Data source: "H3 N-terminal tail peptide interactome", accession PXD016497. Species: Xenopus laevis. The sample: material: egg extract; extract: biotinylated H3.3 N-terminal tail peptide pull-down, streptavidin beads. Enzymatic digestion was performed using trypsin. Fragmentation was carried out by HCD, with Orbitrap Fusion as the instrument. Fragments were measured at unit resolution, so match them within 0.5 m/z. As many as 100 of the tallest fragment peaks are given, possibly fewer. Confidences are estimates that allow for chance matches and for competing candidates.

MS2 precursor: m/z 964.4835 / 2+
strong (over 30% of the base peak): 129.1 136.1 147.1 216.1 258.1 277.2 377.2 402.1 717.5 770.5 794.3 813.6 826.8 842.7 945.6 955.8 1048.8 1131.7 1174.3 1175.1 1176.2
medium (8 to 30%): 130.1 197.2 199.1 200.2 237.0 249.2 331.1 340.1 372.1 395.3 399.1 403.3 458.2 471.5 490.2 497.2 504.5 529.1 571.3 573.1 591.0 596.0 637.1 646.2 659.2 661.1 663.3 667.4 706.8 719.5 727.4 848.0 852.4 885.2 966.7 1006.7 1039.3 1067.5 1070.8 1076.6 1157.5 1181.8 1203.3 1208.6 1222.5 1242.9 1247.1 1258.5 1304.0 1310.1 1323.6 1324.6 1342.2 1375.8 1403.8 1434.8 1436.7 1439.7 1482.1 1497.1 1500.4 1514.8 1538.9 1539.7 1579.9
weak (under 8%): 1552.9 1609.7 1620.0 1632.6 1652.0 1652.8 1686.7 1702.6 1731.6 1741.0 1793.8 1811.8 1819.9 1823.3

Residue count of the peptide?
Peptide length = 16 residues.

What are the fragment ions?
147.1 → y1
377.2 → y3
490.2 → y4
852.4 → y7
1208.6 → y10
1323.6 → y11
1538.9 → y13
1652.0 → y14
277.2 → b2
1076.6 → b9
129.1 → y1-H2O
372.1 → b3-H2O
249.2 → a2
596.0 → b10++ or y10-H2O++
826.8 → y14++ or b14++
955.8 → prec-H2O++
1324.6 → y11 13C

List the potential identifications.
EFLSKDQDINTFITEK, 0.99

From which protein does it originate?
Eukaryotic Translation initiation factor 4 gamma 1 isoform X1 (eif4g1.L, A0A8J0V8H5), residues 1413 to 1428; the same sequence is also encoded elsewhere (other genes: 2).